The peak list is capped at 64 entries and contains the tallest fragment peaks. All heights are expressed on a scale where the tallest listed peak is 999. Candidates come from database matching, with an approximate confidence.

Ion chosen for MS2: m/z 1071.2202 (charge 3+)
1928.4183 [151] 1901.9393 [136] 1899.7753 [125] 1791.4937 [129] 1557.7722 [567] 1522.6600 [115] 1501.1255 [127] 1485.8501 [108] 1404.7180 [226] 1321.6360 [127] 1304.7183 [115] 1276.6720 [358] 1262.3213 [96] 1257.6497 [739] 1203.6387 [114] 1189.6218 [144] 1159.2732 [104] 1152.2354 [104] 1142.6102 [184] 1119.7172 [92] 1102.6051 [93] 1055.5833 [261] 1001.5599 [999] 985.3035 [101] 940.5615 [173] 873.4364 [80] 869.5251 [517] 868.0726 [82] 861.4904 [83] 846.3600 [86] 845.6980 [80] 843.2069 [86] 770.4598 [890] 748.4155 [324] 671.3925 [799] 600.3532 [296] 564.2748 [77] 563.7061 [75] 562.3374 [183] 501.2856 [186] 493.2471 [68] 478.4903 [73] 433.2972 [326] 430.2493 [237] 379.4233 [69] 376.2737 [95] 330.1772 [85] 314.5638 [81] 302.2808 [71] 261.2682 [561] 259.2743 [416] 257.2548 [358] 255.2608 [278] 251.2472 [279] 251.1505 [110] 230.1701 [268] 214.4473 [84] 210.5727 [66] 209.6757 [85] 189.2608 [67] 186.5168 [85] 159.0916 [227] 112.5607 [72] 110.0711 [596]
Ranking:
1) [TMT6plex]-AEAVAVVADSDWNHLQSSTPGVWEGK[TMT6plex] (confident, 99%)
Explained intensity: 63%; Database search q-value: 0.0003; Species: Mytilus galloprovincialis; Order taken from the database: A1-E2, W12-N13, H14-L15, P20-V22
Labelled peaks: 110.0711 H immonium; 159.0916 W immonium; 230.1701 intact tag; 251.1505 internal HL; 376.2737 y1; 430.2493 b2; 433.2972 y2; 493.2471 internal NHLQ; 501.2856 b3; 562.3374 y3; 600.3532 b4; 671.3925 b5; 748.4155 y4; 770.4598 b6; 869.5251 b7; 940.5615 b8; 1001.5599 y7; 1055.5833 b9; 1102.6051 y8; 1142.6102 b10; 1189.6218 y9; 1257.6497 b11; 1276.6720 y10; 1404.7180 y11; 1557.7722 b13

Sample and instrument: Derived from Mytilus galloprovincialis. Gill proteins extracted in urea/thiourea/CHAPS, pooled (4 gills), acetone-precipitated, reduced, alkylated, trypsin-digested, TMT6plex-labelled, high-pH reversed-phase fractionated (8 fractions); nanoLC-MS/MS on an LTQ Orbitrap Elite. Conditions of this sample: run type: fraction series; material: gills; mixed conditions: control, solvent control (acetone) and TDCPP 10 µg/L at 7 and 28 days; extract: high pH reversed-phase peptide fraction; fraction: fraction 6. Digest: trypsin. Instrument: LTQ Orbitrap Elite.